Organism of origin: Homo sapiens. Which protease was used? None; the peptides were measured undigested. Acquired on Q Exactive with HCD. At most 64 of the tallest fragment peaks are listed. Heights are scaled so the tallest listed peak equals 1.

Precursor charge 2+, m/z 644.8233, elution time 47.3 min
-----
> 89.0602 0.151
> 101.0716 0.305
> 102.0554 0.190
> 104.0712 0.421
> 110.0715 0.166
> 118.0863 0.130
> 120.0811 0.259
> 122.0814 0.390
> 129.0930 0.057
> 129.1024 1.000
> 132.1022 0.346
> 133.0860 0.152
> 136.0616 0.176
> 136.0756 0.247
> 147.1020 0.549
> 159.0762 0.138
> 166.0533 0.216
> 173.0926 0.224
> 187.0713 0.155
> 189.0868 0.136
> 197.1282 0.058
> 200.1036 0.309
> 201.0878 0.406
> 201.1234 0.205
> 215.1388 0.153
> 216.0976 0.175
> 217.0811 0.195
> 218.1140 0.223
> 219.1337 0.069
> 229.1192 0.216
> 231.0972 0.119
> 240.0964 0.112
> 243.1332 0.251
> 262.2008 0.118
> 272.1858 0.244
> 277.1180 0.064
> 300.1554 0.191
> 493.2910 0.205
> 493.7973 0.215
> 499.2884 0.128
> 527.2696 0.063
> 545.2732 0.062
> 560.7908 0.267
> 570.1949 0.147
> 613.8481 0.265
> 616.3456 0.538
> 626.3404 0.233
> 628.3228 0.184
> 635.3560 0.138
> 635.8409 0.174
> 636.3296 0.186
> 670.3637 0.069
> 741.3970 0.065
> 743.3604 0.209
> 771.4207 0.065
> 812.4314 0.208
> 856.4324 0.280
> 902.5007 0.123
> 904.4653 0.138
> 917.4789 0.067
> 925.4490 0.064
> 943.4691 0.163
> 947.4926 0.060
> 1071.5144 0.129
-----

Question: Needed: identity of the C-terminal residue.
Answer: That is alanine (A).

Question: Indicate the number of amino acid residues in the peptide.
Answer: Its length is 12 residues.

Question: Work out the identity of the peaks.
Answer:
y2 +QA	218.1140
b2 +GE	187.0713
b5 +AKI	499.2884
b6 +E	628.3228
b7 +D	743.3604
b8 +L	856.4324
b9 +S	943.4691
b10 +Q	1071.5144
y2-H2O	200.1036
y2-NH3	201.0878
b3-H2O	240.0964
b9-H2O	925.4490
b10-H2O^2+	527.2696
a2	159.0762
imm. Q	101.0716
imm. E	102.0554

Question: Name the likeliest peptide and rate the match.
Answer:
1) GEAKIEDLSQQA | 99%

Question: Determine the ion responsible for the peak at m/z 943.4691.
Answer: The peak at m/z 943.4691 comes from b9, that is, the first 9 residues (GEAKIEDLS), charge 1+.

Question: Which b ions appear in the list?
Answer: b2, b5, b6, b7, b8, b9 and b10.

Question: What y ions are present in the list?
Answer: y2.

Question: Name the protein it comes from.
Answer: Nascent polypeptide-associated complex subunit alpha (NACA, Q13765), residues 124 to 135.